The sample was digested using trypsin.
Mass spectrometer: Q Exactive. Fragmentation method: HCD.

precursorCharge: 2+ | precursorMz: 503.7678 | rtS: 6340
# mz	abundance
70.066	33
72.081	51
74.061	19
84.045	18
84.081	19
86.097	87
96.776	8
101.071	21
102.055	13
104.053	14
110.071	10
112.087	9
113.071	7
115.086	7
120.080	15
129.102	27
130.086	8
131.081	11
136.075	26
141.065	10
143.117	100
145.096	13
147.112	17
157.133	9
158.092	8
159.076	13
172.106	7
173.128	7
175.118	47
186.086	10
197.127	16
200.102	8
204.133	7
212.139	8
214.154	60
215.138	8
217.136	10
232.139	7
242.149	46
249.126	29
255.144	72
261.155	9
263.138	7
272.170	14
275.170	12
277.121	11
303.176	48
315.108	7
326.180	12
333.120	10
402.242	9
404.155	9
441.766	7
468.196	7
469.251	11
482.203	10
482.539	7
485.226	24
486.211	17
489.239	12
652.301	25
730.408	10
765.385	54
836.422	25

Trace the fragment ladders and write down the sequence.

A neutral mass of 1005.521 Da follows from the precursor at m/z 503.7678 with charge 2+.

y ladder, read from the C-terminal end, beginning with water plus a proton (19.018):
y1 175.118: +156.100 = R
y2 303.176: +128.058 = Q
y? 489.239: +186.063 = a gap that could be W, or A + D, or E + G
y? 652.301: +163.062 = Y
y? 765.385: +113.084 = L/I
y? 836.422: +71.037 = A
Last y -> MH+ (whole peptide): 170.11 = L/I with the terminal +57.02

So far the sequence reads (cam)-LALY<186.063>QR, with masses in place of the unread parts. L = Leu or Ile.

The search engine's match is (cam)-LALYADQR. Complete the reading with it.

186.063: AD, 186.064 by calculation
Total: 1005.524 Da calculated, 1005.521 Da from the precursor.

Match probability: 85%
Identified fragments:
143.12,a1
86.10,imm(L/I)
214.15,a2
765.39,y6
303.18,y2
175.12,y1
242.15,b2
136.08,imm(Y)
652.30,y5
836.42,y7
101.07,imm(Q)
84.05,imm(Q-NH3)
489.24,y4
112.09,imm(R-NH3)
158.09,y1-NH3